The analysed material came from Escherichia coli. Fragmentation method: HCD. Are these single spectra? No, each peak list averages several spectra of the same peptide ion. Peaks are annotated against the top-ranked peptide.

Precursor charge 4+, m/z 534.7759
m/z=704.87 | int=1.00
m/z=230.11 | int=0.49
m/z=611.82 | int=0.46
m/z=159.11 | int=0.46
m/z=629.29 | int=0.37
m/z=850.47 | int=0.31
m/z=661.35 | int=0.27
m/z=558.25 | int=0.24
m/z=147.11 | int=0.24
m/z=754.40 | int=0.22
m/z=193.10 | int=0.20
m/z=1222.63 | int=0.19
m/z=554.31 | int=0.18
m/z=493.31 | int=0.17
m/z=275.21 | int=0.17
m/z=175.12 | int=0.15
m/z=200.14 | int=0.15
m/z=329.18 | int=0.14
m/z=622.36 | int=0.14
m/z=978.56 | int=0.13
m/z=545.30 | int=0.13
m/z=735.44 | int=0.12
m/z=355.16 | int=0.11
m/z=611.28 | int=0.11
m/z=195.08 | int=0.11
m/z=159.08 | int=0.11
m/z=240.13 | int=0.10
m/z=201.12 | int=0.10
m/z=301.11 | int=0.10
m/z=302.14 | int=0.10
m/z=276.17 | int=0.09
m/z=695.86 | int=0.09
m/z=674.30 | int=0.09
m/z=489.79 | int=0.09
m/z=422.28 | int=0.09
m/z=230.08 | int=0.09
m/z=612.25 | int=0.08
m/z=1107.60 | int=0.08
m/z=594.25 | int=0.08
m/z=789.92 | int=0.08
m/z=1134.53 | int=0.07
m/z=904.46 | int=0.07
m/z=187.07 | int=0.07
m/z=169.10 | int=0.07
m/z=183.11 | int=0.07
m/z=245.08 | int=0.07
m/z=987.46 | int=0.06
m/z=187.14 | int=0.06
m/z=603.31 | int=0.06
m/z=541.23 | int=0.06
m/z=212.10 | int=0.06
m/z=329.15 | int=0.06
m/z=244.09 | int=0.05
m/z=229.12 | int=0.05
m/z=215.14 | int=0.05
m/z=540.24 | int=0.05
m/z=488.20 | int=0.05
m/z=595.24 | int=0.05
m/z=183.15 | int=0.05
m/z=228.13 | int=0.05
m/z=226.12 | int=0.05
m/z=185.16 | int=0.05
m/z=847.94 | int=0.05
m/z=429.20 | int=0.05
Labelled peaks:
147.11 → y1
200.14 → internal QV-CO
201.12 → internal DI-CO
212.10 → b2-H2O
228.13 → internal QV
229.12 → internal DI
230.08 → internal N[+0.9840]N
230.11 → b2
245.08 → internal DE
275.21 → y2
276.17 → internal FK
301.11 → internal N[+0.9840]NA
302.14 → internal SVD
329.15 → internal VN[+0.9840]N
329.18 → b3
422.28 → y3
429.20 → internal DIEA
488.20 → internal DEKD
489.79 → y8 2+
493.31 → y4
540.24 → b5-H2O
541.23 → b5-NH3
545.30 → y9-H2O 2+
554.31 → y9 2+
558.25 → b5
603.31 → y16 3+
611.28 → b6-H2O
611.82 → y10 2+
622.36 → y5
629.29 → b6
661.35 → y11 2+
695.86 → y12-H2O 2+
704.87 → y12 2+
735.44 → y6
754.40 → y13 2+
789.92 → y14 2+
850.47 → y7
904.46 → y16 2+
978.56 → y8
1107.60 → y9
1222.63 → y10
Top candidate: TQVN[+0.9840]NAVSVDEKDIEAFKK
Conf.: 55%
Could also be: TQVNN[+0.9840]AVSVDEKDIEAFKK (45%)
The doubt is over which residue is modified.
Organism: Escherichia coli